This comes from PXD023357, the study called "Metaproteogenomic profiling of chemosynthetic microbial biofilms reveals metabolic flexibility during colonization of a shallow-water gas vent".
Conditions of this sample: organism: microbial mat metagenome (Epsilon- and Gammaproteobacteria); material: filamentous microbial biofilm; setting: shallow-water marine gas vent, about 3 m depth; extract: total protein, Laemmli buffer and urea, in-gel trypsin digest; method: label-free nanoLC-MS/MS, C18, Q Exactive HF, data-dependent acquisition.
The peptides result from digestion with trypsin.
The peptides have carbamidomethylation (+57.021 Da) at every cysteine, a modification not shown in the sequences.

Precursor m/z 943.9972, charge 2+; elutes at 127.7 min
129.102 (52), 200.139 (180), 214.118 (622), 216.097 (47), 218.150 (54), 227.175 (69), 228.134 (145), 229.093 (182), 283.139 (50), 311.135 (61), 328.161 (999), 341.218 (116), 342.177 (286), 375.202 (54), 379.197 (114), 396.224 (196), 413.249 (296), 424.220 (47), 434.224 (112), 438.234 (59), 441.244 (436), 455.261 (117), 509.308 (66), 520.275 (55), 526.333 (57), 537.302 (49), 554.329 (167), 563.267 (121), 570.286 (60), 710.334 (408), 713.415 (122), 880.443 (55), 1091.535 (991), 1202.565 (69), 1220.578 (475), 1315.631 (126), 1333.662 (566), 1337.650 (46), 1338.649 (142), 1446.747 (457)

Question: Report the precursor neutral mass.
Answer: The calculation (m/z − 1.00728) × 2 returns 1885.980 Da.

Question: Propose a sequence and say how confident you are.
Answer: VNNIIIEPNAVFEGETK
Match probability: 99%

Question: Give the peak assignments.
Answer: y4 434.224 | y5 563.267 | y6 710.334 | y8 880.443 | y10 1091.535 | y11 1220.578 | y12 1333.662 | y13 1446.747 | b2 214.118 | b3 328.161 | b4 441.244 | b5 554.329 | y1-H2O 129.102 | y11-H2O 1202.565 | b3-NH3 311.135 | b4-NH3 424.220 | b5-NH3 537.302 | a4 413.249 | a5 526.333 | internal NI-CO 200.139 | internal II 227.175 | internal NI 228.134 | internal NN 229.093 | internal PNA 283.139 | internal NII 341.218 | internal NNI 342.177 | internal NNII 455.261

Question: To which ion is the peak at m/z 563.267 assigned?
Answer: The identity of the m/z 563.267 peak is y5: the last 5 residues (EGETK), charge 1+.

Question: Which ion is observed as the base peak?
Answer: The identity of the m/z 328.161 peak is b3: the first 3 residues (VNN), charge 1+.